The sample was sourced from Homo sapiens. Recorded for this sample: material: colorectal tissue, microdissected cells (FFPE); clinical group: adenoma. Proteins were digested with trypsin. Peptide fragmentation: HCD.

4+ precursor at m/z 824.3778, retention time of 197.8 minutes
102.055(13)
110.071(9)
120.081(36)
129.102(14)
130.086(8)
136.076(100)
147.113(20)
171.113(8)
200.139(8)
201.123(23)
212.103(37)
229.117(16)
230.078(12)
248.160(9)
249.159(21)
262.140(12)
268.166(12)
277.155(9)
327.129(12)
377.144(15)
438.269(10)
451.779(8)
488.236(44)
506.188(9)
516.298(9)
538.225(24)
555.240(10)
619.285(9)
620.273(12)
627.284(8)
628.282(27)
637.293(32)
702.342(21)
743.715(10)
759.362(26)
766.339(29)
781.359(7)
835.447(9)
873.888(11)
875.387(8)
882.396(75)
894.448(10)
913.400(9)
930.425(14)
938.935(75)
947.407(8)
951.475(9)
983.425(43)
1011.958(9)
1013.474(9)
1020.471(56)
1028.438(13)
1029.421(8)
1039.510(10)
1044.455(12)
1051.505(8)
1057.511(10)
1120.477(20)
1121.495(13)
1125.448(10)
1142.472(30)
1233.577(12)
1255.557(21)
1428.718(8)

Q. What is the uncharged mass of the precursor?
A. 3293.482 Da, i.e. (m/z − 1.00728) × 4.

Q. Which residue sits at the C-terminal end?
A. Lysine, i.e. K.

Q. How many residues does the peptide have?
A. It has 28 residues.

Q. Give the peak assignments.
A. imm(E) = 102.055; imm(H) = 110.071; imm(F) = 120.081; y1-H2O = 129.102; y1-NH3 = 130.086; imm(Y) = 136.076; y1 = 147.113; internal GI = 171.113; internal VE-CO = 201.123; b2 = 212.103; internal VE = 229.117; internal ND = 230.078; internal LY-CO = 249.159; y2 = 262.140; internal LY = 277.155; internal PND = 327.129; internal FDN = 377.144; y4 = 488.236; internal EFDN = 506.188; b5 = 538.225; internal PNDVE = 555.240; b6-H2O = 619.285; b6-NH3 = 620.273; b6 = 637.293; y12++ = 702.342; y13++ = 759.362; b7 = 766.339; y15-NH3++ = 873.888; y15++ = 882.396; b8 = 913.400; y16-NH3++ = 930.425; y16++ = 938.935; y8 = 983.425; y17-NH3++ = 1011.958; y17++ = 1020.471; b9 = 1028.438; y9 = 1120.477; b10-NH3 = 1125.448; b10 = 1142.472; y10 = 1233.577; b11 = 1255.557

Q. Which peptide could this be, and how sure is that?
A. PNPNDVEFDNLYLDMNGIIHPC[Carbamidomethyl]THPEDK [99%]

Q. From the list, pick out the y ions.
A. y1, y2, y4, y8, y9, y10, y12, y13, y15, y16 and y17.

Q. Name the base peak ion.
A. m/z 136.076 is assigned as imm(Y), that is, the immonium ion of tyrosine.